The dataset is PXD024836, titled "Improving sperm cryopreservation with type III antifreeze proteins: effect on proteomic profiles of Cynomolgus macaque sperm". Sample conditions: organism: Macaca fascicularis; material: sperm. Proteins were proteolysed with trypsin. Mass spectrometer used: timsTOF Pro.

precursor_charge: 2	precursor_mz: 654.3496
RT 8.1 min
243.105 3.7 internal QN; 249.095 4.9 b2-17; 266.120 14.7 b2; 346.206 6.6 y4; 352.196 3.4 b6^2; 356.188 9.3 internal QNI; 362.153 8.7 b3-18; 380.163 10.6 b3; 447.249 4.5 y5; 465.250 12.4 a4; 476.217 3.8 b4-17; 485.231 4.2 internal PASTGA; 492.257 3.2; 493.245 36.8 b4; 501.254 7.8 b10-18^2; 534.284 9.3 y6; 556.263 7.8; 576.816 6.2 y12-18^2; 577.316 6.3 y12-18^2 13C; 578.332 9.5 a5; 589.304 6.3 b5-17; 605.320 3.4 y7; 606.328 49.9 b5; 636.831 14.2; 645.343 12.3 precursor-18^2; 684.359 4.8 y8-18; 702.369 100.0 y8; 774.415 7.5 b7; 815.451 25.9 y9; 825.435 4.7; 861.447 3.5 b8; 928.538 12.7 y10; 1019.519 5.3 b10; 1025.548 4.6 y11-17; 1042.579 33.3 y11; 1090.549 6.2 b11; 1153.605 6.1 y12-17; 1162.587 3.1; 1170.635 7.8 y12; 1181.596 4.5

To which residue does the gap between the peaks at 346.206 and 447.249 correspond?
The match is threonine (T): gap 101.043, residue mass 101.048.

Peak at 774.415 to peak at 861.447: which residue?
The peaks are 87.032 apart, matching serine (S) with residue mass 87.032.

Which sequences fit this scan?
HQNIIPASTGAAK, confident, 99%

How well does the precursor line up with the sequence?
The error is -11.2 ppm relative to the theoretical m/z of 654.3570.